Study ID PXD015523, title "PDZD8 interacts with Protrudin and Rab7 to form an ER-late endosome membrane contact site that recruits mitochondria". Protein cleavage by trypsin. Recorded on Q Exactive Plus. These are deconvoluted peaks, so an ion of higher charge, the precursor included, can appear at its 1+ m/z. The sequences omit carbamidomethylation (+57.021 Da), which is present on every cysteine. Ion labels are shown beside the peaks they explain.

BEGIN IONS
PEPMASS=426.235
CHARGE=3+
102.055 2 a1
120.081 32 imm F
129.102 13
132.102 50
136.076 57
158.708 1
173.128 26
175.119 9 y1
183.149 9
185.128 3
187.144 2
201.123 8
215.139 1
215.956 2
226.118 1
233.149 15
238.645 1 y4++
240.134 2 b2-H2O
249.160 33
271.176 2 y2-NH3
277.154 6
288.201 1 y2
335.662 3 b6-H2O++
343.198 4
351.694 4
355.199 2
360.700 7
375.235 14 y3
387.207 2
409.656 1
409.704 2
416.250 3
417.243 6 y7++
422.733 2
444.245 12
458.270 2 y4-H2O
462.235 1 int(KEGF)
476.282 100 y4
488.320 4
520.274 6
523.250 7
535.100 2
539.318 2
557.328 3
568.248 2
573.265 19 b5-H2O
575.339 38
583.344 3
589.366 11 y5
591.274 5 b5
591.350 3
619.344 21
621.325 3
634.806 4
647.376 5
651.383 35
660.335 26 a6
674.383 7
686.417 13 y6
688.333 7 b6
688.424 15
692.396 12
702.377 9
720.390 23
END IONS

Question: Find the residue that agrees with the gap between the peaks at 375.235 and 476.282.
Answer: The residue matching the gap of 101.047 is threonine (T), residue mass 101.048.

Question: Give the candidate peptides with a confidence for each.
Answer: EKEGFPITSLR - 99%

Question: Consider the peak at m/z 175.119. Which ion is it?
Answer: The signal at m/z 175.119 is annotated y1: the last residue (R), charge 1+.

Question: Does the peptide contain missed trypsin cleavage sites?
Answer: 1 missed, following K2.